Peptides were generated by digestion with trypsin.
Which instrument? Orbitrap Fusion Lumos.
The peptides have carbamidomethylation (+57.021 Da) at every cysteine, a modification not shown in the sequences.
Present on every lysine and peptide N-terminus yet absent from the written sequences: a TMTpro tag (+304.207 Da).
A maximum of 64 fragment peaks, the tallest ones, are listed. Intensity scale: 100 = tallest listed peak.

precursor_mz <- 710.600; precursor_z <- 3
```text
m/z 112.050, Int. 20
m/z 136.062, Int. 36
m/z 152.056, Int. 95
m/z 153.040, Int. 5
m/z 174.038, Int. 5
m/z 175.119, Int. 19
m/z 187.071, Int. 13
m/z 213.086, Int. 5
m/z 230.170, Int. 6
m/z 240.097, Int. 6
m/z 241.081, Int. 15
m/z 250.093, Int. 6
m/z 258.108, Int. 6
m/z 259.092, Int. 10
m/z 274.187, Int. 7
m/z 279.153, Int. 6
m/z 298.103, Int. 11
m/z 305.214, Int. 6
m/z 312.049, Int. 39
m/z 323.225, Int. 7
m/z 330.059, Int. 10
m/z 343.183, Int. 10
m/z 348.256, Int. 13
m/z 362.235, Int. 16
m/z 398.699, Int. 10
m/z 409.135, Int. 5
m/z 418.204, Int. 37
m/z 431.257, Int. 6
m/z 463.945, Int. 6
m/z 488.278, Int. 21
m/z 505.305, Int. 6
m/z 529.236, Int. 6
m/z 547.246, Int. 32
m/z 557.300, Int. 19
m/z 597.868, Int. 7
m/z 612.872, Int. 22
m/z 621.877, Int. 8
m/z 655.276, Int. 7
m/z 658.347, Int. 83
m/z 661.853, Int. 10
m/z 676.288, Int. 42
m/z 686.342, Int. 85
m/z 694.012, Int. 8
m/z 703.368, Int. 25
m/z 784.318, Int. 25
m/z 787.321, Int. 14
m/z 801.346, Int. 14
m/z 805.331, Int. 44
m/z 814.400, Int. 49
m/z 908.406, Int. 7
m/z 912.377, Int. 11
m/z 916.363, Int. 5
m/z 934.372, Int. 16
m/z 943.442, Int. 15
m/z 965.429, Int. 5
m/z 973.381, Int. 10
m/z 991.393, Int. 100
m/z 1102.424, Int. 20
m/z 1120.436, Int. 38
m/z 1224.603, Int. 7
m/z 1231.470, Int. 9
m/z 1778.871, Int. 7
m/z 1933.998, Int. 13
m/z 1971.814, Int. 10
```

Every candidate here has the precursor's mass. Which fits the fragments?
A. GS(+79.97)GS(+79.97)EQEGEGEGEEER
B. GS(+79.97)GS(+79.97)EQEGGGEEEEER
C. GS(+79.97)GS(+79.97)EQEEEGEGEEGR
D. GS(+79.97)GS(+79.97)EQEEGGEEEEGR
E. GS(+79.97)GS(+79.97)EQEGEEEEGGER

Which one? E, GS(+79.97)GS(+79.97)EQEGEEEEGGER.

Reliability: 99%
Peak assignments: 175.119: y1 | 418.204: y4 | 547.246: y5 | 676.288: y6 | 805.331: y7 | 934.372: y8 | 991.393: y9 | 1120.436: y10 | 362.235: b1 | 529.236: b2 | 787.321: y7-18 | 916.363: y8-18 | 973.381: y9-18 | 1102.424: y10-18 | 1231.470: y11-17 | 431.257: b2-98 | 488.278: b3-98 | 655.276: b4-98 | 784.318: b5-98 | 912.377: b6-98 | 305.214: intact tag